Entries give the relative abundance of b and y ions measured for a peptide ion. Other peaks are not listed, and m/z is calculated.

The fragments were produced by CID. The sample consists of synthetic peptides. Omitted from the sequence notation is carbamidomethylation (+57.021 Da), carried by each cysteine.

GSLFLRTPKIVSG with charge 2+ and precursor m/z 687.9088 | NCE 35
(258.145, 40) b3;(262.140, 40) y3;
(300.689, 20) y6 2+;(337.703, 10) b6 2+;
(375.224, 20) y4;(388.227, 20) b7 2+;
(405.213, 50) b4;(429.264, 30) y8 2+;
(436.753, 20) b8 2+;(485.806, 70) y9 2+;
(500.801, 150) b9 2+;(503.319, 70) y5;
(518.297, 60) b5;(557.343, 999) b10 2+;
(559.340, 90) y10 2+;(600.372, 120) y6;
(606.877, 769) b11 2+;(615.882, 120) y11 2+;
(650.393, 270) b12 2+;(659.398, 470) y12 2+;
(674.398, 170) b6;(701.419, 30) y7;
(775.446, 290) b7;(857.520, 110) y8;
(872.499, 60) b8;(970.604, 70) y9;
(1000.594, 220) b9;(1113.678, 110) b10;
(1117.673, 30) y10

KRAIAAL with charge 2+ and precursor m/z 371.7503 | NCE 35
(132.102, 330) y1;(203.139, 260) y2;
(235.166, 10) b4 2+;(270.684, 120) b5 2+;
(274.176, 40) y3;(285.203, 60) b2;
(306.203, 999) b6 2+;(307.703, 20) y6 2+;
(356.240, 150) b3;(458.297, 30) y5;
(469.325, 230) b4;(540.362, 460) b5;
(611.399, 490) b6;(614.398, 60) y6

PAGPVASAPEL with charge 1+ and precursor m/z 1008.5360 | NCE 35
(323.171, 20) b4;(358.197, 50) y3;
(422.240, 190) b5;(429.234, 20) y4;
(493.277, 380) b6;(516.266, 20) y5;
(580.309, 160) b7;(587.304, 40) y6;
(651.346, 999) b8;(748.399, 50) b9;
(783.425, 100) y8;(840.446, 240) y9;
(877.441, 240) b10;(911.483, 30) y10

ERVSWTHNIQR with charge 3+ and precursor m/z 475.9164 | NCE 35
(175.119, 60) y1;(286.151, 40) b2;
(303.178, 110) y2;(334.185, 460) y5 2+;
(384.709, 100) y6 2+;(385.219, 30) b3;
(416.262, 330) y3;(448.722, 250) b7 2+;
(505.744, 360) b8 2+;(521.265, 60) y8 2+;
(530.305, 999) y4;(562.286, 130) b9 2+;
(570.799, 100) y9 2+;(626.315, 110) b10 2+;
(658.331, 140) b5;(667.363, 280) y5;
(759.378, 330) b6;(768.411, 40) y6;
(896.437, 10) b7

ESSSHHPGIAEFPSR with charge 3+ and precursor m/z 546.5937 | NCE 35
(175.119, 10) y1;(180.106, 10) y3 2+;
(253.640, 20) y4 2+;(262.151, 10) y2;
(353.680, 20) y6 2+;(359.204, 200) y3;
(410.173, 20) b8 2+;(466.715, 70) b9 2+;
(487.259, 999) y9 2+;(502.233, 90) b10 2+;
(506.272, 300) y4;(528.205, 60) b5;
(555.788, 20) y10 2+;(566.755, 70) b11 2+;
(624.318, 110) y11 2+;(635.315, 260) y5;
(640.289, 50) b12 2+;(665.264, 120) b6;
(667.834, 30) y12 2+;(706.352, 320) y6;
(711.350, 140) y13 2+;(754.866, 10) y14 2+;
(819.338, 70) b8;(876.457, 30) y8;
(973.510, 20) y9

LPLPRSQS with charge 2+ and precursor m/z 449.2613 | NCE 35
(211.144, 380) b2;(324.228, 80) b3;
(344.193, 130) y6 2+;(392.719, 519) y7 2+;
(396.740, 50) b7 2+;(574.294, 410) y5;
(687.378, 999) y6;(784.431, 40) y7

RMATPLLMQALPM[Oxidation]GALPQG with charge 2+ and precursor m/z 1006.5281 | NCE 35
(301.151, 150) y3;(414.235, 50) y4;
(460.234, 50) b4;(542.293, 20) y6;
(670.370, 60) b6;(689.329, 20) y7;
(735.885, 30) b13 2+;(764.396, 20) b14 2+;
(783.455, 150) b7;(786.381, 799) y8;
(799.914, 130) b15 2+;(856.456, 150) b16 2+;
(899.466, 140) y9;(914.495, 70) b8;
(969.012, 170) b18 2+;(970.503, 100) y10;
(1042.554, 90) b9;(1098.561, 60) y11;
(1113.591, 150) b10;(1226.675, 999) b11;
(1229.602, 50) y12;(1342.686, 30) y13;
(1470.763, 40) b13;(1552.823, 90) y15;
(1598.822, 80) b15;(1711.906, 619) b16

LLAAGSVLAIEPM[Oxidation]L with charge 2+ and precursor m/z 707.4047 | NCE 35
(279.137, 90) y2;(376.190, 200) y3;
(505.233, 659) y4;(513.303, 30) b6;
(612.372, 80) b7;(618.317, 70) y5;
(689.354, 190) y6;(725.456, 60) b8;
(796.493, 80) b9;(802.438, 80) y7;
(901.506, 10) y8;(909.577, 999) b10;
(1038.619, 200) b11;(1116.597, 10) y11

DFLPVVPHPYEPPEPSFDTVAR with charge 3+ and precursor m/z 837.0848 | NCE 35
(263.103, 30) b2;(376.187, 40) b3;
(446.730, 40) y8 2+;(608.304, 60) y11 2+;
(671.376, 20) b6;(802.883, 20) y14 2+;
(809.401, 30) b14 2+;(892.452, 30) y8;
(919.939, 70) y16 2+;(969.473, 50) y17 2+;
(1019.007, 10) y18 2+;(1067.534, 999) y19 2+;
(1124.076, 40) y20 2+;(1294.647, 20) b11